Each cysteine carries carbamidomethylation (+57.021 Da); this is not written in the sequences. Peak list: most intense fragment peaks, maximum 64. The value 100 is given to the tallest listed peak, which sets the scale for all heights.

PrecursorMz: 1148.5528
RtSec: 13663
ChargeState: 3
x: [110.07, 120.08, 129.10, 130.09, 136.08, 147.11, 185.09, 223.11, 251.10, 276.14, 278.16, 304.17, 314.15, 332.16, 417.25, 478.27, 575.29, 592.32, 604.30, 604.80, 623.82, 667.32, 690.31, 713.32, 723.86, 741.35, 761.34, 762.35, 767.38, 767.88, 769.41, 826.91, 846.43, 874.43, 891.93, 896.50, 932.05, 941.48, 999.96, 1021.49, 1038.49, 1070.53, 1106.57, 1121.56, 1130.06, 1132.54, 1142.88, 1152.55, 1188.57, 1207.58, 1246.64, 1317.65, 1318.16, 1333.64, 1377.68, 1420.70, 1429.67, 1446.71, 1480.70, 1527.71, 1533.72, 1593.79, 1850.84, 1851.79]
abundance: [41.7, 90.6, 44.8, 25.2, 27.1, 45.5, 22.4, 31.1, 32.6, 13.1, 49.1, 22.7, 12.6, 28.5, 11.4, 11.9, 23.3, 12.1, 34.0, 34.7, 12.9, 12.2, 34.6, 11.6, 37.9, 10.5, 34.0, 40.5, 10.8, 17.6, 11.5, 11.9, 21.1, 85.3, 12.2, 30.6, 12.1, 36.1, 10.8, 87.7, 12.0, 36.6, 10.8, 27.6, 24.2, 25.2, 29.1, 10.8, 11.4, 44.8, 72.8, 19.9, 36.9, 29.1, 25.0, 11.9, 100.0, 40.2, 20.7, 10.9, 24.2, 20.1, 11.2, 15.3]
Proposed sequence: FRCPEAIFQPSFLGIESSGIHETTFNSIMK
P(correct): 90%
PTMs: only the fixed ones; Formula: C155H235N39O46S2; Monoisotopic mass: 3442.6690 Da; Cleavages seen: 17 of 29; Protein: Beta-actin-like protein 2 (ACTBL2, Q562R1); Order not fixed by the main ion series: F1-R2, C3-E5, P10-S11, G14-S18, G19-I20, T23-F25, S27-I28
Assignments: 110.07 -> immonium H, 120.08 -> immonium F, 129.10 -> y1-H2O+, 130.09 -> y1-NH3+, 147.11 -> y1+, 185.09 -> internal-PS, 276.14 -> internal-FQ, 278.16 -> y2+, 304.17 -> b2+, 314.15 -> internal-PSF-H2O, 332.16 -> internal-PSF, 478.27 -> y4+, 575.29 -> b9++, 592.32 -> y5+, 604.30 -> y10++, 604.80 -> y10++ iso1, 667.32 -> b11++, 690.31 -> b5+, 723.86 -> y13-H2O++, 761.34 -> b6+, 767.38 -> y14-H2O++, 767.88 -> y14-NH3++, 846.43 -> a7+, 874.43 -> b7+, 941.48 -> y8+, 1021.49 -> b8+, 1070.53 -> y9+, 1132.54 -> b9-NH3+, 1142.88 -> precursor-NH3+++, 1207.58 -> y10+, 1333.64 -> b11+, 1377.68 -> y12+, 1446.71 -> y13-H2O+, 1480.70 -> b12+, 1533.72 -> y14-H2O+, 1593.79 -> b13+

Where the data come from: This one is from Homo sapiens. Experimental condition: material: cell line; strain: OVCA433. The protease here was trypsin. Ions fragmented via HCD.